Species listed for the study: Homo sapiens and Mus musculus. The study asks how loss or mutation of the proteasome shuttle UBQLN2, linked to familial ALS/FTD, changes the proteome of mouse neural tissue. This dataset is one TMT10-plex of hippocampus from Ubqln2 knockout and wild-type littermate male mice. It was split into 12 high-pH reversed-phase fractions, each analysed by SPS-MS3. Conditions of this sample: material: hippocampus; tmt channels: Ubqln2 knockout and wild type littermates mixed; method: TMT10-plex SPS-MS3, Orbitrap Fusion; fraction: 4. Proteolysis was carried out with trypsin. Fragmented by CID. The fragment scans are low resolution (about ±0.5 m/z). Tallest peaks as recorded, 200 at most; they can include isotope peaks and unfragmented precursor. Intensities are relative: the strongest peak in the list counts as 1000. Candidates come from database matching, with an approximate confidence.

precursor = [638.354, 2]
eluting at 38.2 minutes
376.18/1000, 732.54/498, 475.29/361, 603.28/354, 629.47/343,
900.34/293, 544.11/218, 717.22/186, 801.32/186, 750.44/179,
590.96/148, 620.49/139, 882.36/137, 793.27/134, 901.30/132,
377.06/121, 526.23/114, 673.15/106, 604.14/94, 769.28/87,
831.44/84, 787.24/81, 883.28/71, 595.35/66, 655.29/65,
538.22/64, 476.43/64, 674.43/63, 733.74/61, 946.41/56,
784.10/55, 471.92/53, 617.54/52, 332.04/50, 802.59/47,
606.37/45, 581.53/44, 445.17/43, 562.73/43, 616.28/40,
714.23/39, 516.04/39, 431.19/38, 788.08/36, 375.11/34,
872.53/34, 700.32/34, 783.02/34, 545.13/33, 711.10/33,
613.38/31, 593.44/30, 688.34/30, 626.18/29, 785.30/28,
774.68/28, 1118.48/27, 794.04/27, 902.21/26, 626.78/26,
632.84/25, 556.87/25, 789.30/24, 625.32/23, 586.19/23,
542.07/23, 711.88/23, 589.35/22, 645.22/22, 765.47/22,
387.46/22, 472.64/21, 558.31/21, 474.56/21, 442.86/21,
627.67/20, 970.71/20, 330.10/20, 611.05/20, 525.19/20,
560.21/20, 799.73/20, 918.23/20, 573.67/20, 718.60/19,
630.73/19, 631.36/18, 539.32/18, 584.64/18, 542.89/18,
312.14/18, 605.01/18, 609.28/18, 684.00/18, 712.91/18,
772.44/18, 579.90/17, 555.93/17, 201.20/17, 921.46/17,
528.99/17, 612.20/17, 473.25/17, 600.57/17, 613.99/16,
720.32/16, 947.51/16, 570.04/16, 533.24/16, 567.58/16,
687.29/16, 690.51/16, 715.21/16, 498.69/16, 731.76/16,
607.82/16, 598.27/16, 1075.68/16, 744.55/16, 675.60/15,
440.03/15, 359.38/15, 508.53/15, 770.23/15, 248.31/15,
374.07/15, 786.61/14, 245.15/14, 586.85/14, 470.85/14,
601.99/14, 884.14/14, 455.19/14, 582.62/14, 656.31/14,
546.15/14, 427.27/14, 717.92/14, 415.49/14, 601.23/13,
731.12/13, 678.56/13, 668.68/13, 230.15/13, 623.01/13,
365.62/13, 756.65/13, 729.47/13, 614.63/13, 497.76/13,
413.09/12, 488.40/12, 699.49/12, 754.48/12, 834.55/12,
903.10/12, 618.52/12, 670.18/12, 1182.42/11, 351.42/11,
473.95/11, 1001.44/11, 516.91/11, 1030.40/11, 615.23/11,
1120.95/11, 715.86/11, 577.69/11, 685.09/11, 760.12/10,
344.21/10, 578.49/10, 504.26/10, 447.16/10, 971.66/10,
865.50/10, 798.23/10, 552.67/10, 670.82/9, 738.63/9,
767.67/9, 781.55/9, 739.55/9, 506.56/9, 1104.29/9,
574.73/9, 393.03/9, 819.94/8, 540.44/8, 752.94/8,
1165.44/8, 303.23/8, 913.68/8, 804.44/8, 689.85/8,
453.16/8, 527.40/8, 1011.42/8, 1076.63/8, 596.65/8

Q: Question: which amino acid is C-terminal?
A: K = lysine.

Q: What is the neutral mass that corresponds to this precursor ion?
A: Applying (m/z − 1.00728) × 2 yields 1274.693 Da.

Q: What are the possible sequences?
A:
* LSEDVEQVK(tmt) | 0.99

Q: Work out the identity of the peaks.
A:
- 376.18: y1 +K(tmt)
- 475.29: y2 +V
- 603.28: y3 +Q
- 732.54: y4 +E
- 831.44: y5 +V
- 946.41: y6 +D
- 538.22: y7^2 +E
- 330.10: b3 +LSE
- 445.17: b4 +D
- 544.11: b5 +V
- 673.15: b6 +E
- 801.32: b7 +Q
- 900.34: b8 +V
- 526.23: b5-H2O
- 655.29: b6-H2O
- 882.36: b8-H2O
- 645.22: a6
- 629.47: prec-H2O^2
- 377.06: y1 iso1
- 476.43: y2 iso1
- 527.40: b5-H2O iso1
- 545.13: b5 iso1
- 604.14: y3 iso1
- 656.31: b6-H2O iso1
- 733.74: y4 iso1
- 901.30: b8 iso1
- 947.51: y6 iso1

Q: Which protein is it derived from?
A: Syntaxin-1B (STX1B, P61266, Homo sapiens), residues 46 to 54.

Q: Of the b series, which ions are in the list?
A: b3, b4, b5, b6, b7 and b8.

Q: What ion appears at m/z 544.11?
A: The ion at m/z 544.11 is b5, corresponding to the first 5 residues (LSEDV), charge 1+.

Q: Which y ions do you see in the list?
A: y1, y2, y3, y4, y5, y6 and y7.